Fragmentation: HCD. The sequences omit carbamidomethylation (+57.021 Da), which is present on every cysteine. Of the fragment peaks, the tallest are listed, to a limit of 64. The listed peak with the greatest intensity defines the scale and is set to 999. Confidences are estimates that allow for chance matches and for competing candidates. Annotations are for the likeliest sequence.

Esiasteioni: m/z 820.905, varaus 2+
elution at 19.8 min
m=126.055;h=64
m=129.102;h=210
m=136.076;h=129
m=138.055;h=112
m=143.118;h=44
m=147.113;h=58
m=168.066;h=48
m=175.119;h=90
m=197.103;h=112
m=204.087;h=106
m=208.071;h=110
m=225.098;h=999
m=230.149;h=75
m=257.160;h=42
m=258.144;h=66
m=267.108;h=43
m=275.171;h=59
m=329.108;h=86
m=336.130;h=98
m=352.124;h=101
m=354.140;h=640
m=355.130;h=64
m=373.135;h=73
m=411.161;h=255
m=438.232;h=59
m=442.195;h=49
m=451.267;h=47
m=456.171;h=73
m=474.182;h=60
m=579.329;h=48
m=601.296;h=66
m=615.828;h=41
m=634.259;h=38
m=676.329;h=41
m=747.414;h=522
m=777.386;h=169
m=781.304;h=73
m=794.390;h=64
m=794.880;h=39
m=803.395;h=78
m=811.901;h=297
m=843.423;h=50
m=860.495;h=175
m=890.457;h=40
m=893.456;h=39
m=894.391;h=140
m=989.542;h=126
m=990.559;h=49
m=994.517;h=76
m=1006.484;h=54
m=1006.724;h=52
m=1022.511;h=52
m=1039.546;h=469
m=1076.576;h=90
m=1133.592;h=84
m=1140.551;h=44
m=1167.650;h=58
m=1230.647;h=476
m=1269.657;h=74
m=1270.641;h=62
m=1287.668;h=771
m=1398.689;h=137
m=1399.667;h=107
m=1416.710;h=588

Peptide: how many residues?
A total of 16 residues.

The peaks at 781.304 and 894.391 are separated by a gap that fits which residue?
Taking the difference yields 113.087, in agreement with leucine or isoleucine (L/I), residue mass 113.084.

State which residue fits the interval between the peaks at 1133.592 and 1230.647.
That is a gap of 97.055, so it matches proline (P) (residue mass 97.053).

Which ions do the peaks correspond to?
* 175.119 = y1
* 451.267 = y3
* 579.329 = y5
* 747.414 = y7
* 860.495 = y8
* 989.542 = y9
* 1076.576 = y10
* 1133.592 = y11
* 1230.647 = y12
* 615.828 = y12^2
* 1287.668 = y13
* 1416.710 = y14
* 777.386 = y15^2
* 225.098 = b2
* 354.140 = b3
* 411.161 = b4
* 781.304 = b8
* 894.391 = b9
* 1269.657 = y13-H2O
* 1270.641 = y13-NH3
* 1398.689 = y14-H2O
* 336.130 = b3-H2O
* 634.259 = b7-H2O
* 197.103 = a2
* 811.901 = precursor-H2O^2
* 267.108 = internal HE
* 136.076 = Y immonium

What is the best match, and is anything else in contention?
SHEGPGSELPAGALYR
Assignment confidence: 0.99
Other candidates: nothing close

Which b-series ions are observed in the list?
b2, b3, b4, b8 and b9.

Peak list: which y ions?
y1, y3, y5, y7, y8, y9, y10, y11, y12, y13, y14 and y15.

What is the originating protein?
Dynactin subunit 1 (DCTN1, Q14203), residues 1135 to 1150.